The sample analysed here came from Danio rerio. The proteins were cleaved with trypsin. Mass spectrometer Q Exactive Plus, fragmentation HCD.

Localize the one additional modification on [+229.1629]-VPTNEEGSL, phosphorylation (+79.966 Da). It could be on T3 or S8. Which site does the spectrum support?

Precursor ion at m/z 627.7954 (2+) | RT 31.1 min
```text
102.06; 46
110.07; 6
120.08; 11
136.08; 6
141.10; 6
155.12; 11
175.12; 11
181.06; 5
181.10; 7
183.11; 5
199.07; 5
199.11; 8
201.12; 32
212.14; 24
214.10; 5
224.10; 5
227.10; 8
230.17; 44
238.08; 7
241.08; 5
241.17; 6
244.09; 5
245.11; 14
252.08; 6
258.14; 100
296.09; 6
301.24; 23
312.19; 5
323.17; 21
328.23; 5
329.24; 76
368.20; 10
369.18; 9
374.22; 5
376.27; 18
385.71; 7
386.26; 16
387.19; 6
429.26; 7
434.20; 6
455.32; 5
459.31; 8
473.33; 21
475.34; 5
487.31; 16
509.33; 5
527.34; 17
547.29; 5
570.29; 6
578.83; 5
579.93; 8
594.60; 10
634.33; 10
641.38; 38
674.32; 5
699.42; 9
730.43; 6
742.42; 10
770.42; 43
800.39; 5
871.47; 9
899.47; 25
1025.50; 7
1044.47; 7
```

The modified residue is S8: [+229.1629]-VPTNEEGS[+79.9663]L. The assignment to S8 agrees with b4+ at 641.38, b5+ at 770.42 and b6+ at 899.47, while the assignment to T3 does not.

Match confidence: 99%
Matched peaks: imm E (102.06), int(PT-H2O) (181.10), int(PT) (199.11), y2-H3PO4+ (201.12), whole tag (230.17), int(NE) (244.09), y3-H3PO4+ (258.14), a1+ (301.24), b1+ (329.24), y4-H3PO4+ (387.19), b3-H2O+ (509.33), b3+ (527.34), b4+ (641.38), a5+ (742.42), b5+ (770.42), a6+ (871.47), b6+ (899.47), b8-H3PO4+ (1025.50)